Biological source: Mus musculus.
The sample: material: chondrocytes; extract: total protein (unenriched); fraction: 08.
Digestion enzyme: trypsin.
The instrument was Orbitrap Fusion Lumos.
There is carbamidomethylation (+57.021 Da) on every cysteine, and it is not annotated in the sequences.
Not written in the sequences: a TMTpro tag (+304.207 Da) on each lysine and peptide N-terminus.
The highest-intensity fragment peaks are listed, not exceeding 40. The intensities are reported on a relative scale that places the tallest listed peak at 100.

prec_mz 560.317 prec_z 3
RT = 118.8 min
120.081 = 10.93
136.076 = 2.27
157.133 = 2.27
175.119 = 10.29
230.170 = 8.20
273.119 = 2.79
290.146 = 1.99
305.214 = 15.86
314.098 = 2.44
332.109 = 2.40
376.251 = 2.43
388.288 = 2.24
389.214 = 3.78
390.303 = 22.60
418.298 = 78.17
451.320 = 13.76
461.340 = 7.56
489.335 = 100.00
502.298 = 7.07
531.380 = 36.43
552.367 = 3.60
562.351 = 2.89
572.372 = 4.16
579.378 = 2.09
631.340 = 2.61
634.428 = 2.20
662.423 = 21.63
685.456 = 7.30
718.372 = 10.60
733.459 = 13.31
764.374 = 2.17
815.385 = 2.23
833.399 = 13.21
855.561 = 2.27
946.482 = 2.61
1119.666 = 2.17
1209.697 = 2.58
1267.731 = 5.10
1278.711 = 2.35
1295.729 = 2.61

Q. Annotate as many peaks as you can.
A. 175.119 y1, 273.119 y2-NH3, 290.146 y2, 305.214 whole tag, 314.098 DSE-H2O internal, 332.109 DSE internal, 389.214 y3, 390.303 a1, 418.298 b1, 502.298 y4, 531.380 b2, 631.340 y5, 634.428 a3, 662.423 b3, 718.372 y6, 733.459 b4, 815.385 y7-H2O, 833.399 y7, 946.482 y8

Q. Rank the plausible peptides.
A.
1) ILMAIDSELVDR (99%)

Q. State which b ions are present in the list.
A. b1, b2, b3 and b4.

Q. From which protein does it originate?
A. Exportin-T (Xpot, Q9CRT8), residues 145 to 156.

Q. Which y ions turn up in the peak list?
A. y1, y2, y3, y4, y5, y6, y7 and y8.

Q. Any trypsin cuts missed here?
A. None.